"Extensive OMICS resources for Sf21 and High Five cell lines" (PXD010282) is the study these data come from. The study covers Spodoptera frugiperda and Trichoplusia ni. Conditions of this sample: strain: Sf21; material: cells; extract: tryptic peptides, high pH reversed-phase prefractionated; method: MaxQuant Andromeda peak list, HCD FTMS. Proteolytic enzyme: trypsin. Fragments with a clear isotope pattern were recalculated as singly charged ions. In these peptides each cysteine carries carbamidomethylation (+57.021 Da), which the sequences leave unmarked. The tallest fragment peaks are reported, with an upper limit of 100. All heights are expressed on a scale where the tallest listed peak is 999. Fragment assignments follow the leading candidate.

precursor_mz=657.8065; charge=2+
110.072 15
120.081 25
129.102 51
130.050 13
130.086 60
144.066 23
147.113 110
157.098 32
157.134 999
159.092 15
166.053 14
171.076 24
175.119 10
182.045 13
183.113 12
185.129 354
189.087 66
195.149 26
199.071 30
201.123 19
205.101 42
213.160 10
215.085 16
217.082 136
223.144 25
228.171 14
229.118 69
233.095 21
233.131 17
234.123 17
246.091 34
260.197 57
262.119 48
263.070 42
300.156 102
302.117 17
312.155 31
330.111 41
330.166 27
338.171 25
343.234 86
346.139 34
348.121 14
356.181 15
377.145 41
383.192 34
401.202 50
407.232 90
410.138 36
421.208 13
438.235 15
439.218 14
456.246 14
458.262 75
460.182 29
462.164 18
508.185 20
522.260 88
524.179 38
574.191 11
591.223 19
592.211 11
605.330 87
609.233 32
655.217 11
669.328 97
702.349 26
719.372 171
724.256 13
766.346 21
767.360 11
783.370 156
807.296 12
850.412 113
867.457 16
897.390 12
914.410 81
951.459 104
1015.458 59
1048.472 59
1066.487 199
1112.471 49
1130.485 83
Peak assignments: y1 = 147.113 | y2 = 260.197 | y3 = 407.232 | y4 = 522.260 | y5 = 669.328 | y6 = 783.370 | y7 = 914.410 | y8 = 1015.458 | y9 = 1130.485 | b2 = 185.129 | b3 = 300.156 | b4 = 401.202 | y1-18 = 129.102 | y1-17 = 130.086 | y3-64 = 343.234 | y4-64 = 458.262 | y5-64 = 605.330 | y6-64 = 719.372 | y6-17 = 766.346 | y7-64 = 850.412 | y7-17 = 897.390 | y8-64 = 951.459 | y9-64 = 1066.487 | y9-18 = 1112.471 | b4-18 = 383.192 | a2 = 157.134 | internal DT-28 = 189.087 | internal DT-18 = 199.071 | internal LD-28 = 201.123 | internal TM-28 = 205.101 | internal TM-18 = 215.085 | internal DT = 217.082 | internal LD = 229.118 | internal TM = 233.095 | internal NF-28 = 234.123 | internal MN = 246.091 | internal NF = 262.119 | internal DM[+15.9949] = 263.070 | internal LDT-18 = 312.155 | internal DTM-18 = 330.111 | internal LDT = 330.166 | internal DTM = 348.121 | internal NFD = 377.145 | internal FDM[+15.9949] = 410.138 | internal DTMN = 462.164 | internal MNFD = 508.185 | internal NFDM[+15.9949] = 524.179 | immonium F = 120.081
Peptide matches:
1. ALDTMNFDM[+15.9949]IK | 99%
Mods: oxidation on M9 | Elemental formula: C56H91N13O19S2 | Theoretical neutral mass: 1313.5996 Da | Share of listed intensity explained: 86% | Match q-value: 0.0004 | Species: Spodoptera frugiperda | Order taken from the database: A1-L2